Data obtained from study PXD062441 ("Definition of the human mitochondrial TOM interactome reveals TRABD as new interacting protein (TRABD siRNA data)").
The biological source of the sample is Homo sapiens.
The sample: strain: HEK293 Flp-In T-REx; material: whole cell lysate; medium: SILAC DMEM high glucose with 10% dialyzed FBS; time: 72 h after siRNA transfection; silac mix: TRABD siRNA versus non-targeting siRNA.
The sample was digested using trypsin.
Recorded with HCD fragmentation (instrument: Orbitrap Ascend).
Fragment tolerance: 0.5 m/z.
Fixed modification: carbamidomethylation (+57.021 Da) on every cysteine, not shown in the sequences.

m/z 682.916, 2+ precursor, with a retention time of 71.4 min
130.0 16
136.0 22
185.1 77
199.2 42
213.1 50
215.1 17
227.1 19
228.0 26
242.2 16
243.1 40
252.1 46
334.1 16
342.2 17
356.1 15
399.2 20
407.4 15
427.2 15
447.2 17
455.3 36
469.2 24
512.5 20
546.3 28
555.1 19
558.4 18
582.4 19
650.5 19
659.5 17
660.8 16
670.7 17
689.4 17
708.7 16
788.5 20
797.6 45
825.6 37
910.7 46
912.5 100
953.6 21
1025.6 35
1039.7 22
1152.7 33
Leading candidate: IVLELFADIVPK(+8.01) (prob. 99%)
Modifications: a heavy SILAC label on K12; Calculated mass: 1363.8206 Da; Explained intensity: 37%; Bonds covered: 6 of 11; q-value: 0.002; From protein: Peptidyl-prolyl cis-trans isomerase D (PPID, Q08752); Protein positions: 32-43; Protein's organism: Homo sapiens
Fragment ions: a2+ = 185.1, b2+ = 213.1, y2+ = 252.1, y8+ = 910.7, y7+ = 797.6, b4+ = 455.3, y10+ = 1152.7, y9+ = 1039.7, y7++ = 399.2, y6+ = 650.5, a4+ = 427.2